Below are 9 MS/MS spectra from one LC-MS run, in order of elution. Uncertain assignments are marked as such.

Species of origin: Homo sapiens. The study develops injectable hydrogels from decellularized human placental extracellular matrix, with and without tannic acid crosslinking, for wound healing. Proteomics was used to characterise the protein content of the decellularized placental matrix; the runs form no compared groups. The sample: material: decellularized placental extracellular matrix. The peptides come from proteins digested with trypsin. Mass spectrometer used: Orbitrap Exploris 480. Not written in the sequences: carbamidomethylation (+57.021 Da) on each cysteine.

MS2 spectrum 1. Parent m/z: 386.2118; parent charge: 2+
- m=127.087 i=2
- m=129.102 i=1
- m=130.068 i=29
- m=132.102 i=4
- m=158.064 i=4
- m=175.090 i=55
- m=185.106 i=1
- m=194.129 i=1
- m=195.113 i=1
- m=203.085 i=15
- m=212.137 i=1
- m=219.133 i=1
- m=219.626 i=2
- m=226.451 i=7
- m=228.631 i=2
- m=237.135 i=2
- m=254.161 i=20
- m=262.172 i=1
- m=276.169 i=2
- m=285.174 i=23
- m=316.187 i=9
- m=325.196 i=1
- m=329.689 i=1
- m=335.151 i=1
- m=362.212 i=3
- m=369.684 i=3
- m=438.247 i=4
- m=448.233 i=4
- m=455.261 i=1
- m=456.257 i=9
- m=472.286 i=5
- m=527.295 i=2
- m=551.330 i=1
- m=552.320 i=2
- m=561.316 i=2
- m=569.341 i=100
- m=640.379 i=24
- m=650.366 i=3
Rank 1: MLPPGTR
Confidence in the match: 90%
Monoisotopic mass: 770.4109 Da | Mass error: -2.4 ppm | Protein match: Isoform 2 of SCO-spondin (SSPOP, A2VEC9-2) | Protein positions: 1-7
Annotation: y2 (276.169) | y5 (527.295) | y6 (640.379)

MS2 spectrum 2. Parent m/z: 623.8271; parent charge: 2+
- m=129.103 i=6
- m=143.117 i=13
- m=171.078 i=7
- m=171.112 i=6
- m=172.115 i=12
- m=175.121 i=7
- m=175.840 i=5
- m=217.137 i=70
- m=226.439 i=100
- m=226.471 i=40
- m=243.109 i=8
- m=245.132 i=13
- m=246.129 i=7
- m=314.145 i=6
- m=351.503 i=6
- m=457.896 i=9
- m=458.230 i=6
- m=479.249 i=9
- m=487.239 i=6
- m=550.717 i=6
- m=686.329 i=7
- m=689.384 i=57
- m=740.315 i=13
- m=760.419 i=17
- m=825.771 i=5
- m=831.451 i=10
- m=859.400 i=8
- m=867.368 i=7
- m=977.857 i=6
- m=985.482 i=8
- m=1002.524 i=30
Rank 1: MLGNAAPLSSSAK
Confidence in the match: 90%
Monoisotopic mass: 1245.6387 Da | Mass error: +0.7 ppm | Protein match: Laminin subunit gamma-3 (LAMC3, Q9Y6N6) | Protein positions: 1383-1395
Annotation: y1-H2O (129.103) | int(LG-CO) (143.117) | int(LG) (171.112) | a2 (217.137) | int(GNA) (243.109) | b2 (245.132) | int(GNAA) (314.145) | y5 (479.249) | b5 (487.239) | y7 (689.384) | y8 (760.419) | y9 (831.451) | y11-NH3 (985.482) | y11 (1002.524)

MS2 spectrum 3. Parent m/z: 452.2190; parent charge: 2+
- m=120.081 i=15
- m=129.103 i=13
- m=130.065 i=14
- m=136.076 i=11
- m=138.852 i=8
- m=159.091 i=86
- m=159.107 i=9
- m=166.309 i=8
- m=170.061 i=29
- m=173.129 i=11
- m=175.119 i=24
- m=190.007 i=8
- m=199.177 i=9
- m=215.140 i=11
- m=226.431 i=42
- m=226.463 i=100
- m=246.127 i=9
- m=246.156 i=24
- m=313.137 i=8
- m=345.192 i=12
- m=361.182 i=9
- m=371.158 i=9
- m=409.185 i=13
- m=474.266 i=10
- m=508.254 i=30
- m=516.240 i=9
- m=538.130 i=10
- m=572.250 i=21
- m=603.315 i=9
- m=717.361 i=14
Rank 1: WNELDAR
Confidence in the match: 99%
Monoisotopic mass: 902.4246 Da | Mass error: -1.3 ppm | Protein match: EMILIN-2 (EMILIN2, Q9BXX0) | Protein positions: 450-456
Annotation: immonium W (159.091) | y1 (175.119) | y2 (246.156) | y3 (361.182) | y4 (474.266) | y5 (603.315) | y6 (717.361)

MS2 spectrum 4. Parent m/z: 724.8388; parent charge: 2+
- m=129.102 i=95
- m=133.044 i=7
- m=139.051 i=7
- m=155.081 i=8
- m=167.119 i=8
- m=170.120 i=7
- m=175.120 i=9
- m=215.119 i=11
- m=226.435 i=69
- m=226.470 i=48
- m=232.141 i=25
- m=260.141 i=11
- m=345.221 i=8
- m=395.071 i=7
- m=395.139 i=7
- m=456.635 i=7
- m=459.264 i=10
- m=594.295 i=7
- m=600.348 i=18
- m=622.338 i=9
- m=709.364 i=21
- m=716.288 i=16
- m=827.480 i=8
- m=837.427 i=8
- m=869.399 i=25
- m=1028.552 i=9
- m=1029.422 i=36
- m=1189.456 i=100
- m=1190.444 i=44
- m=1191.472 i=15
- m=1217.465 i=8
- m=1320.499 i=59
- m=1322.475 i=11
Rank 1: KYPDCYYNLGR
Confidence in the match: 90%
Monoisotopic mass: 1447.6554 Da | Mass error: +5.3 ppm | Protein match: Protein O-mannosyl-transferase TMTC4 (TMTC4, Q5T4D3) | Protein positions: 582-592
Annotation: immonium C(cam) (133.044) | y1 (175.120) | y2 (232.141) | y3 (345.221) | y4 (459.264) | y5 (622.338)

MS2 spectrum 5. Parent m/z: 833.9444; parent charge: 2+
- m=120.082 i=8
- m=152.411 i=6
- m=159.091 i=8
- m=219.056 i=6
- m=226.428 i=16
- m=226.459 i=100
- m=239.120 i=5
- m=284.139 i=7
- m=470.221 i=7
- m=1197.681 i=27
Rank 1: WPWPSGGAWLLVAAR
Confidence in the match: 60%
Alternatives: something else, probability 40%
Annotation: immonium W (159.091) | b2 (284.139) | b3 (470.221) | y12 (1197.681)

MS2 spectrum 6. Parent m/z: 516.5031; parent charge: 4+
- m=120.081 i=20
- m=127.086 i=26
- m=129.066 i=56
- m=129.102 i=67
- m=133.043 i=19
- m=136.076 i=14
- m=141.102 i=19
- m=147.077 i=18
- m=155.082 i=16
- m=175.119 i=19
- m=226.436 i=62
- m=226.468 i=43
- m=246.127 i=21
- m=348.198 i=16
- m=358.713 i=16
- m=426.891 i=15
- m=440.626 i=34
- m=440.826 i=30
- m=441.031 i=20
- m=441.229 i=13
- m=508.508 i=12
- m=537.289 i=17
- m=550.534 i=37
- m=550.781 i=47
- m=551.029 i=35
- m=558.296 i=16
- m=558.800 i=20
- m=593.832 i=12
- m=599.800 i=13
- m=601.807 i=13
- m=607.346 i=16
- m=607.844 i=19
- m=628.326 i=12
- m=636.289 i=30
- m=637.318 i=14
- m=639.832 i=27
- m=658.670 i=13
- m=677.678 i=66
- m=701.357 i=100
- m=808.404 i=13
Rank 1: SSCISQHVISEAKGPCFR
Confidence in the match: 60%
Alternatives: something else, probability 40%
Annotation: immonium F (120.081) | immonium C(cam) (133.043) | a2 (147.077) | y1 (175.119) | y5 (636.289) | y14 2+ (808.404)

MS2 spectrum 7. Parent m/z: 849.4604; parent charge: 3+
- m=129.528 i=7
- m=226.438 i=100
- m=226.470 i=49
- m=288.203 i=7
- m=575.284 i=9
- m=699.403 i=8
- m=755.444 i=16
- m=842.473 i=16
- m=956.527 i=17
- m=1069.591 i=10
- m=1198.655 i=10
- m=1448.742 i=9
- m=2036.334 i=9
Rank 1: LDSMGFTVLATVLELNSPGAIELR
Confidence in the match: 90%
Monoisotopic mass: 2545.3462 Da | Mass error: +5.2 ppm | Protein match: 11-beta-hydroxysteroid dehydrogenase type 2 (HSD11B2, P80365) | Protein positions: 102-125
Annotation: y2 (288.203) | y7 (755.444) | y8 (842.473) | y9 (956.527) | y10 (1069.591) | y11 (1198.655)

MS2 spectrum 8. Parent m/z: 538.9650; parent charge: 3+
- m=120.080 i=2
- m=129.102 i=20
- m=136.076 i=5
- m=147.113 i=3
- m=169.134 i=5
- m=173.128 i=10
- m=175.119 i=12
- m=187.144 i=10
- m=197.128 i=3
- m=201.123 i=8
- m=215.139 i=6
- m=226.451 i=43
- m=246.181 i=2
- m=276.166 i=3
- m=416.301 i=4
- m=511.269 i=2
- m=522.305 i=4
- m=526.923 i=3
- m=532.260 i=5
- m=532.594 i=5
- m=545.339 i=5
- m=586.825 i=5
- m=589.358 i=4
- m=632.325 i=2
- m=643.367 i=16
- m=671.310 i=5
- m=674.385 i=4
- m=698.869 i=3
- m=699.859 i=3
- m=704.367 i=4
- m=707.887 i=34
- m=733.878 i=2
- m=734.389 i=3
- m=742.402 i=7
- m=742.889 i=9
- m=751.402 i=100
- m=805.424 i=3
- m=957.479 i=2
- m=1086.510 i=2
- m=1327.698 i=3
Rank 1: ISELERNVEELKR
Confidence in the match: 99%
Monoisotopic mass: 1613.8737 Da | Mass error: -0.3 ppm | Protein match: Laminin subunit beta-1 (LAMB1, P07942) | Protein positions: 1648-1660
Annotation: a2 (173.128) | y1 (175.119) | b2 (201.123) | y3 (416.301) | y8 2+ (522.305) | y4 (545.339) | y9 2+ (586.825) | y10 2+ (643.367) | y5 (674.385) | y11 2+ (707.887) | y12-H2O 2+ (742.402) | y12-NH3 2+ (742.889) | y12 2+ (751.402)

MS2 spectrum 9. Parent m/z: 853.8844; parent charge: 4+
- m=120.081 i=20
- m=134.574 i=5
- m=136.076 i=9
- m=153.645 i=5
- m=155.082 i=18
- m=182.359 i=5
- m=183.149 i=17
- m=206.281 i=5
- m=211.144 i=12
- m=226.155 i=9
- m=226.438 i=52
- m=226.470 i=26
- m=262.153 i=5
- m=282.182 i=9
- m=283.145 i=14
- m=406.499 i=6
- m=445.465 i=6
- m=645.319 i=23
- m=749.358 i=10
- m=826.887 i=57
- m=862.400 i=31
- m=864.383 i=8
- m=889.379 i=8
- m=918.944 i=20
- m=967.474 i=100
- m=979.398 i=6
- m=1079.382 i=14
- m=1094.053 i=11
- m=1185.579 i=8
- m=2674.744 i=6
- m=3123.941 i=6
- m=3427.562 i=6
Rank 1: YFSYDCGADFPGVPLAPPRHWDDVVCESR
Confidence in the match: 90%
Monoisotopic mass: 3411.5077 Da | Mass error: +0.2 ppm | Protein match: Laminin subunit beta-2 (LAMB2, P55268) | Protein positions: 177-205
Annotation: immonium F (120.081) | immonium Y (136.076) | int(PG) (155.082) | int(PL-CO) (183.149) | int(PL) (211.144) | y2 (262.153) | int(PLA) (282.182) | a2 (283.145) | y16 3+ (645.319) | y6 (749.358) | y13 2+ (826.887) | y14 2+ (862.400) | y7 (864.383) | y15 2+ (918.944) | y16 2+ (967.474) | y8 (979.398) | b9 (1079.382) | y19 2+ (1094.053)